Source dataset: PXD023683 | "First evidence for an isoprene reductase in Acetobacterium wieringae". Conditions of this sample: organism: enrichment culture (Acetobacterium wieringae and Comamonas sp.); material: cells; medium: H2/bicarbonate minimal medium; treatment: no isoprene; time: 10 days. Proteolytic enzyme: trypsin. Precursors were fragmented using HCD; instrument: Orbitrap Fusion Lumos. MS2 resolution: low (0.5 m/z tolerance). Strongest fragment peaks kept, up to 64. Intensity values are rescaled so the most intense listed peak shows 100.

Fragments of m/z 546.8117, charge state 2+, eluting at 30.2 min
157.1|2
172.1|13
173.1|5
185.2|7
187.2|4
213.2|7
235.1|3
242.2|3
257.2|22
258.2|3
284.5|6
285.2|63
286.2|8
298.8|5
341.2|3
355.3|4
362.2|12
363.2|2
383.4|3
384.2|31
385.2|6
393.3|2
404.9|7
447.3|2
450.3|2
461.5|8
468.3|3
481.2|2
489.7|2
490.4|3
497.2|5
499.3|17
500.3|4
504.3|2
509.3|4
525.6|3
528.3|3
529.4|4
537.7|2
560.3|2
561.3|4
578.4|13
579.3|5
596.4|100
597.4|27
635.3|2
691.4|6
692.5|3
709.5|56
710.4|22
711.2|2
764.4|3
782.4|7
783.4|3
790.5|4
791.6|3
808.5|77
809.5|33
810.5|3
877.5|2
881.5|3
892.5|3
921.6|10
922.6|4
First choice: [+43.0058]-GAIVLPHGTGK
ID confidence: 85%
Not ruled out: none
Mods: carbamylation on the N-terminus | Share of listed intensity explained: 78% | Precursor neutral mass: 1091.609 Da | Order not fixed by the main ion series: G1-A2, G8-K11
Peak assignments: y4 362.2, y5 +H 499.3, y6 +P 596.4, y7 +L 709.5, y7++ 355.3, y8 +V 808.5, y9 +I 921.6, b2 +[+43.0058]-GA 172.1, b3 +I 285.2, b4 +V 384.2, y2-NH3 187.2, y5-H2O 481.2, y6-H2O 578.4, y7-H2O 691.4, y8-H2O 790.5, a3 257.2, y4 isotope 363.2, b4 isotope 385.2, y5 isotope 500.3, y6 isotope 597.4, y7 isotope 710.4, y8 isotope 809.5, y9 isotope 922.6